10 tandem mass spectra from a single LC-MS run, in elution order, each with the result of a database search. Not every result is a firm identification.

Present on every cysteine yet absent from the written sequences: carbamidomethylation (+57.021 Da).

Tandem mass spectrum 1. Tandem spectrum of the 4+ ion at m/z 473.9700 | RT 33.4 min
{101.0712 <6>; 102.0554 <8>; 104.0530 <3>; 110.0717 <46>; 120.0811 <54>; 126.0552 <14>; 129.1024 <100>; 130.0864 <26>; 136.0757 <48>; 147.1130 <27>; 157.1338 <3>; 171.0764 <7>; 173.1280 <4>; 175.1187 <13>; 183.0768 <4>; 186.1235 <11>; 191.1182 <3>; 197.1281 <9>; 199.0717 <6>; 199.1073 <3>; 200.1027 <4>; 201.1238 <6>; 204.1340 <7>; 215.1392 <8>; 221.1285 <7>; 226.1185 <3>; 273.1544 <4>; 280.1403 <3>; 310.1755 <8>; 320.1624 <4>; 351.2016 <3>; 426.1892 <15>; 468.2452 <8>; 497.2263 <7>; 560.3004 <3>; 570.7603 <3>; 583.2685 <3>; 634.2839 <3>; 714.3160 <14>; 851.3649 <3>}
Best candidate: ESSGKYTFAAHMDGTYK (99%)
Calculated mass: 1891.8411 Da
Error: +5.2 ppm
Residues the ladder does not order: E1-T7, G14-T15
Annotation: {"102.06": "a1", "104.05": "immonium M", "110.07": "immonium H", "120.08": "immonium F", "129.10": "y1-H2O", "130.09": "y1-NH3", "136.08": "immonium Y", "147.11": "y1", "186.12": "int GK", "199.07": "b2-H2O", "273.15": "int SGK", "280.14": "int AAH", "310.18": "y2", "320.16": "int TFA", "426.19": "y7(2+)", "468.25": "y4", "497.23": "y9(2+)", "570.76": "y10(2+)", "583.27": "y5", "634.28": "b6-H2O", "714.32": "y6", "851.36": "y7"}

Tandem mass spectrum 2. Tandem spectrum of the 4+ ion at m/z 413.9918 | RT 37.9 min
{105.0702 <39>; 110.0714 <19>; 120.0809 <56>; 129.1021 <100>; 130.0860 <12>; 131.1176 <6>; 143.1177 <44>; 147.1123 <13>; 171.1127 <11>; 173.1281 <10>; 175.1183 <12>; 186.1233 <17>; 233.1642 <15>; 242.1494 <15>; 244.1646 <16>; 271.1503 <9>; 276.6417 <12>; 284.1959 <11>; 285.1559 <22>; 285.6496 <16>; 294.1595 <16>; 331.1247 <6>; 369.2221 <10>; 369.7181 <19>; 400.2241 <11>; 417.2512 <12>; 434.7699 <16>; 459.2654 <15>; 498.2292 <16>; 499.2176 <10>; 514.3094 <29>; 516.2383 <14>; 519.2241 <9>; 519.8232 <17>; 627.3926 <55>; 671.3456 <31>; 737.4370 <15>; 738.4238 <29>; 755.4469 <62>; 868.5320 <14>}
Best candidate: GKN(deam)NTVGLIQLNRPK (60%) / GKNN(deam)TVGLIQLNRPK (40%)
The fragments leave the site open.
Annotation under the best match: {"129.10": "y1-H2O", "130.09": "y1-NH3", "147.11": "y1", "186.12": "b2", "244.16": "y2", "284.20": "int GLI", "331.12": "int N(deam)NT", "369.72": "y6-NH3(2+)", "434.77": "y7(2+)", "498.23": "b5-H2O", "499.22": "b5-NH3", "514.31": "y4", "516.24": "b5", "519.82": "y9(2+)", "627.39": "y5", "738.42": "y6-NH3", "755.45": "y6", "868.53": "y7"}

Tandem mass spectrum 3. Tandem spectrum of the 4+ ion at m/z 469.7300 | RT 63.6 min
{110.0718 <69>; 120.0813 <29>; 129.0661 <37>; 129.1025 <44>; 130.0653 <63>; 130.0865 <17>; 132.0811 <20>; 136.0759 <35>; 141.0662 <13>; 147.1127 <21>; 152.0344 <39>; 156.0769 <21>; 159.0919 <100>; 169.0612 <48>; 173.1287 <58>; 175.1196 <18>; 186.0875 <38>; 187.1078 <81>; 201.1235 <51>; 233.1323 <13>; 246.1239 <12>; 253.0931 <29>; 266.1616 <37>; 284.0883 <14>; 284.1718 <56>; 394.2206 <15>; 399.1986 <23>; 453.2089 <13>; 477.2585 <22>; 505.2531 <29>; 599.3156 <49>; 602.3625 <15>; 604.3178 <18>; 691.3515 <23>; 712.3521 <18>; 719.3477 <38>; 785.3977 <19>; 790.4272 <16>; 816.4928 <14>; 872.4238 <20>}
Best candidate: GQDVGRYQ(deam)VSWSLDHK (98%)
Calculated mass: 1874.8911 Da
Error: -0.1 ppm
Residues the ladder does not order: G1-Q2, D3-Q8, S12-L13
Annotation: {"110.07": "immonium H", "129.10": "y1-H2O", "130.09": "y1-NH3", "136.08": "immonium Y", "147.11": "y1", "159.09": "immonium W", "169.06": "b2-NH3", "173.13": "int SL-CO", "186.09": "b2", "187.11": "int VS", "201.12": "int SL", "253.09": "int DH", "266.16": "y2-H2O", "284.09": "b3-NH3", "284.17": "y2", "399.20": "y3", "453.21": "b8(2+)", "599.32": "y5", "785.40": "y6", "872.42": "y7"}

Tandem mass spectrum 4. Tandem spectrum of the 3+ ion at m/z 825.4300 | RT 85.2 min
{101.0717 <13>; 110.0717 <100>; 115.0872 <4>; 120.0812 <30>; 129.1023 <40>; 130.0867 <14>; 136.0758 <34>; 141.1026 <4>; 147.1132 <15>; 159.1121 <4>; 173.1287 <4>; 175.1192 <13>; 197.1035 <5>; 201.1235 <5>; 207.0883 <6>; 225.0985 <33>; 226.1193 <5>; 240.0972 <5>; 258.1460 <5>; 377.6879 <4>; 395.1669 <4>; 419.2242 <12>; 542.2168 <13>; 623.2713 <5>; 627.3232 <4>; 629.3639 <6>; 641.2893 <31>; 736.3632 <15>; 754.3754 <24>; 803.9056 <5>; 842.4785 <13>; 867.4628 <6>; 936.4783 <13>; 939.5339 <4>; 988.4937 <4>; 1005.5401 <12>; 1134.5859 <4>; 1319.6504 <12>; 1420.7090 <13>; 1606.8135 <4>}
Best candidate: HSSTEVLLSVTGEQYGRPISGQK selected as M+1 (90%)
Calculated mass: 2472.2609 Da
Residues the ladder does not order: H1-S2, S3-E5, S9-V10, G12-Q14, G16-R17, P18-I19, S20-Q22
Annotation: {"101.07": "immonium Q", "110.07": "immonium H", "129.10": "y1-H2O", "130.09": "y1-NH3", "136.08": "immonium Y", "147.11": "y1", "173.13": "int LS-CO", "197.10": "a2", "201.12": "int LS", "207.09": "b2-H2O", "225.10": "b2", "258.15": "y2-NH3", "377.69": "b7(2+)", "395.17": "b4-H2O", "419.22": "y4", "542.22": "b5", "623.27": "b6-H2O", "629.36": "y6", "641.29": "b6", "736.36": "b7-H2O", "754.38": "b7", "803.91": "y15(2+)", "842.48": "y8", "867.46": "b8", "936.48": "b9-H2O", "1005.54": "y9", "1319.65": "y12", "1420.71": "y13", "1606.81": "y15"}

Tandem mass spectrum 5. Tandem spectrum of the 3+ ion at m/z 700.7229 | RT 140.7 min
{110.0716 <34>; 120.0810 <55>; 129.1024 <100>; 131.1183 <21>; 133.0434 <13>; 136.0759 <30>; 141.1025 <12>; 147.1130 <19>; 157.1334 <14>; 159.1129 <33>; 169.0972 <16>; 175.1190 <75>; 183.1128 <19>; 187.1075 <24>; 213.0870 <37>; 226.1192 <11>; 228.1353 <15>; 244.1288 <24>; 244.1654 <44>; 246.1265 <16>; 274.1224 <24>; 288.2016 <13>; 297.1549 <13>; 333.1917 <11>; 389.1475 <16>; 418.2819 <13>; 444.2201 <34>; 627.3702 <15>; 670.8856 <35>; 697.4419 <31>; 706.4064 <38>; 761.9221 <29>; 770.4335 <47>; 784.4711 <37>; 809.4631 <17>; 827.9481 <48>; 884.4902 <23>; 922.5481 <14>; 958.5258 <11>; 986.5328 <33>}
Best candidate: KGFLDQASGSAVLLLRPGDR (90%)
Calculated mass: 2099.1487 Da
Error: -0.9 ppm
Residues the ladder does not order: G2-F3, G9-R16, P17-D19
Annotation: {"120.08": "immonium F", "169.10": "b2-NH3", "175.12": "y1", "333.19": "b3", "444.22": "y4", "627.37": "y12(2+)", "670.89": "y13(2+)", "706.41": "y14(2+)", "761.92": "y15-NH3(2+)", "770.43": "y15(2+)", "809.46": "y7-NH3", "827.95": "y16(2+)", "884.49": "y17(2+)", "922.55": "y8-NH3", "986.53": "y19(2+)"}

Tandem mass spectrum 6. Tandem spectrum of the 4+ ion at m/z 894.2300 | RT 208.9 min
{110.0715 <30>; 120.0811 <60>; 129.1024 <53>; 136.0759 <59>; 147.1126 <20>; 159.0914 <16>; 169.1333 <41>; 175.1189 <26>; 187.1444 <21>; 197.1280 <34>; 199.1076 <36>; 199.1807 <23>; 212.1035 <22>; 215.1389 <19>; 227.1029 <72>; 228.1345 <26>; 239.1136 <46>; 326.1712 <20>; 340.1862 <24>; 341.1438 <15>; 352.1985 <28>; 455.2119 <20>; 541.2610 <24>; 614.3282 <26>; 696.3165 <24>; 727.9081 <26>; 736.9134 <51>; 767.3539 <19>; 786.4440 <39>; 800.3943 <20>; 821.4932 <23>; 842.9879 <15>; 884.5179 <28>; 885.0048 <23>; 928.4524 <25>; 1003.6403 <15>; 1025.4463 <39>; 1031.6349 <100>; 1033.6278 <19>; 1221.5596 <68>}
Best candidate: THLLSRLPIPESQVITINPELPVEEAAEDYAK selected as M+1 (90%)
Calculated mass: 3571.8774 Da
Residues the ladder does not order: T1-H2, L4-L7, P8-I9, P10-Q13, T16-L21, P22-V23, A27-A31
Annotation: {"110.07": "immonium H", "129.10": "y1-H2O", "136.08": "immonium Y", "147.11": "y1", "169.13": "int PV-CO", "187.14": "int IT-CO", "197.13": "int PV", "199.11": "int PE-CO", "212.10": "int NP", "215.14": "int IT", "227.10": "int PE", "228.13": "int QV", "239.11": "b2", "326.17": "int PVE", "340.19": "int IPE", "341.14": "int NPE", "352.20": "b3", "455.21": "int PVEE", "541.26": "int PESQV", "696.32": "y6", "727.91": "b13-H2O(2+)", "736.91": "b13(2+)", "767.35": "y7", "786.44": "b14(2+)", "821.49": "b7", "842.99": "b15(2+)", "885.00": "b16-NH3(2+)", "1003.64": "a9", "1025.45": "y9", "1031.63": "b9", "1221.56": "y11"}

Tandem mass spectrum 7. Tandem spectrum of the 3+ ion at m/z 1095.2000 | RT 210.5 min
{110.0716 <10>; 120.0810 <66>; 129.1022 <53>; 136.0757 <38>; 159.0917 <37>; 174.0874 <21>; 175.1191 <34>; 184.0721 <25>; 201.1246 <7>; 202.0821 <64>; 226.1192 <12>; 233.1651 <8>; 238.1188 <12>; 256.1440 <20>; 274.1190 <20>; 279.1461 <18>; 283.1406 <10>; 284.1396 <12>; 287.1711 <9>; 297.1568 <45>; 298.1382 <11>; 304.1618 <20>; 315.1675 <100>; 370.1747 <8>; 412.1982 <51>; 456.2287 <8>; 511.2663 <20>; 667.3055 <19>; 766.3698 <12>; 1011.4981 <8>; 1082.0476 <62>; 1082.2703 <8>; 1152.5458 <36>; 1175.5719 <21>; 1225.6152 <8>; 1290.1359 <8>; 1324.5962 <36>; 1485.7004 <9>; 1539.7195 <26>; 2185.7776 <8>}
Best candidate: NSLFGSVETWPWQVLSKGDKEEVAYEER (90%)
Calculated mass: 3282.5833 Da
Error: -1.6 ppm
Residues the ladder does not order: N1-S2, F4-V7, T9-W10, P11-L15, S16-K17, G18-D19, K20-E22, A24-E26
Annotation: {"120.08": "immonium F", "136.08": "immonium Y", "159.09": "immonium W", "174.09": "a2", "175.12": "y1", "184.07": "b2-H2O", "201.12": "int SL", "202.08": "b2", "256.14": "int WP-CO", "284.14": "int WP", "287.17": "a3", "297.16": "b3-H2O", "298.14": "b3-NH3", "304.16": "y2", "315.17": "b3", "412.20": "int PWQ", "511.27": "int PWQV", "667.31": "y5", "766.37": "y6", "1082.05": "y18(2+)", "1152.55": "y9", "1225.62": "y20(2+)", "1290.14": "y21(2+)", "1324.60": "y11", "1539.72": "y13"}

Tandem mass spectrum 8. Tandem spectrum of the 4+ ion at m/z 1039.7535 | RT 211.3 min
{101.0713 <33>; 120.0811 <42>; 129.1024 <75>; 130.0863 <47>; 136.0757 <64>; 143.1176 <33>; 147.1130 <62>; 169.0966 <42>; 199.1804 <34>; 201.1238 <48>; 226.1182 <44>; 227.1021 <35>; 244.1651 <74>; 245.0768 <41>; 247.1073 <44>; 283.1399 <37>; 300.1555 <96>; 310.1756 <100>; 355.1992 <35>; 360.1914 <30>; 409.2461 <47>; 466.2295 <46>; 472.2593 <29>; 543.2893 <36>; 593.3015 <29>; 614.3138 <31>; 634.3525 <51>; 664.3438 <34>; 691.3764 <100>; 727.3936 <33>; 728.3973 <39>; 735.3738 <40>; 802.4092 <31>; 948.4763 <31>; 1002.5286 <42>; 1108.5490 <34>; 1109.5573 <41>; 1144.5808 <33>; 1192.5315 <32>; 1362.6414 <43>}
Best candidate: IADISQVYTQNAEM(ox)RPLGCCMILIGIDEEQGPQVYK (45%) / IADISQVYTQNAEMRPLGCCM(ox)ILIGIDEEQGPQVYK (45%)
The fragments leave the site open.
Annotation under the best match: {"101.07": "immonium Q", "129.10": "y1-H2O", "130.09": "y1-NH3", "136.08": "immonium Y", "147.11": "y1", "201.12": "int IS", "226.12": "int PQ", "245.08": "int DE", "283.14": "int QGP", "300.16": "b3", "310.18": "y2", "409.25": "y3", "466.23": "y8-NH3(2+)", "634.35": "y5", "691.38": "y6", "727.39": "b7", "802.41": "y7-NH3", "948.48": "y8", "1192.53": "y10", "1362.64": "y12"}

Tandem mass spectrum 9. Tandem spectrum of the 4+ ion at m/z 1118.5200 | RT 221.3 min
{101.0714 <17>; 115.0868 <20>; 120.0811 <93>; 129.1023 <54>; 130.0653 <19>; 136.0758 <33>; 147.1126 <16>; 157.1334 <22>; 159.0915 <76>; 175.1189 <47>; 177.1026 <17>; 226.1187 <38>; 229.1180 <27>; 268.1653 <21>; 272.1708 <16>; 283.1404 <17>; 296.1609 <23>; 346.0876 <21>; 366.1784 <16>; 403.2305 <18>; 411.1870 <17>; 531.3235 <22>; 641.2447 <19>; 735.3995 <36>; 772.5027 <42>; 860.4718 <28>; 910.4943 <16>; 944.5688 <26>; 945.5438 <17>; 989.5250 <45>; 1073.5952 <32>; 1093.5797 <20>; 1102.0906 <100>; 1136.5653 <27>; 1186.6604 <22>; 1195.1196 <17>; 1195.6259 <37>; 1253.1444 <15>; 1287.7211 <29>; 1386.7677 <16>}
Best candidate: QAIDDDCN(deam)QTGQMTAGFLDWPQGTFASQVTLEGDKLKVER (30%) / QAIDDDCNQTGQMTAGFLDWPQGTFASQVTLEGDKLKVER selected as M+1 (20%) / QAIDDDCNQ(deam)TGQMTAGFLDWPQGTFASQVTLEGDKLKVER (15%) / QAIDDDCNQTGQ(deam)MTAGFLDWPQGTFASQVTLEGDKLKVER (15%)
Annotation under the best match: {"101.07": "a1", "120.08": "immonium F", "159.09": "immonium W", "175.12": "y1", "226.12": "int PQ", "229.12": "int ID", "283.14": "int PQG", "296.16": "b3-NH3", "346.09": "int DDD", "403.23": "y3", "411.19": "b4-NH3", "531.32": "y4", "641.24": "b6-NH3", "772.50": "y6", "910.49": "y16(2+)", "944.57": "y8", "989.53": "y18(2+)", "1073.60": "y9", "1093.58": "y20-NH3(2+)", "1102.09": "y20(2+)", "1186.66": "y10", "1195.12": "y21(2+)", "1195.63": "y21(2+) isotope", "1287.72": "y11", "1386.77": "y12"}

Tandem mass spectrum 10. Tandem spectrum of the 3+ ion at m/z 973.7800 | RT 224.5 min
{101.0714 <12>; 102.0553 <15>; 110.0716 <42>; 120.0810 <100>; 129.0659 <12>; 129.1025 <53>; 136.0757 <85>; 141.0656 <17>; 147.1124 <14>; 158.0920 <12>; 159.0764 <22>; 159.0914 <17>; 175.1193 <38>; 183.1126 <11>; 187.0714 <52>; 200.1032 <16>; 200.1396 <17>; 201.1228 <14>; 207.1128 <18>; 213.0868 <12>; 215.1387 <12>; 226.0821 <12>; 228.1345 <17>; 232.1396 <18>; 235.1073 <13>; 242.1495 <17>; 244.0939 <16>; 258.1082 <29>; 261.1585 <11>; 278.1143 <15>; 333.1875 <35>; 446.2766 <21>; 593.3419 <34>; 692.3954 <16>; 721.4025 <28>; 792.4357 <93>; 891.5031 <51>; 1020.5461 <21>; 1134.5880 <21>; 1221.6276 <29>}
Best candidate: GEAYNLFEHNCNTFSNEVAQFLTGR selected as M+1 (85%)
Calculated mass: 2917.3090 Da
Residues the ladder does not order: G1-E2, Y4-F14
Annotation: {"101.07": "immonium Q", "102.06": "immonium E", "110.07": "immonium H", "120.08": "immonium F", "136.08": "immonium Y", "158.09": "y1-NH3", "159.08": "a2", "175.12": "y1", "187.07": "b2", "200.10": "int AQ", "200.14": "int NL-CO", "207.11": "int AY-CO", "215.14": "int LT", "226.08": "int NE-H2O", "228.13": "int NL", "232.14": "y2", "235.11": "int AY", "244.09": "int NE", "258.11": "b3", "261.16": "int LF", "278.11": "int YN", "333.19": "y3", "446.28": "y4", "593.34": "y5", "721.40": "y6", "792.44": "y7", "891.50": "y8", "1020.55": "y9", "1134.59": "y10", "1221.63": "y11"}

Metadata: The sample derives from Homo sapiens. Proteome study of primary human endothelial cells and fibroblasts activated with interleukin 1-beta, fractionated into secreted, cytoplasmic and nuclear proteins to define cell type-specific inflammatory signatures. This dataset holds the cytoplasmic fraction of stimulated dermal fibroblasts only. The sample: material: primary fibroblasts; treatment: interleukin 1-beta; extract: cytoplasmic fraction; method: Q Exactive, data-dependent, label-free. Proteolysis was carried out with trypsin. Tandem mass spectra were obtained by HCD.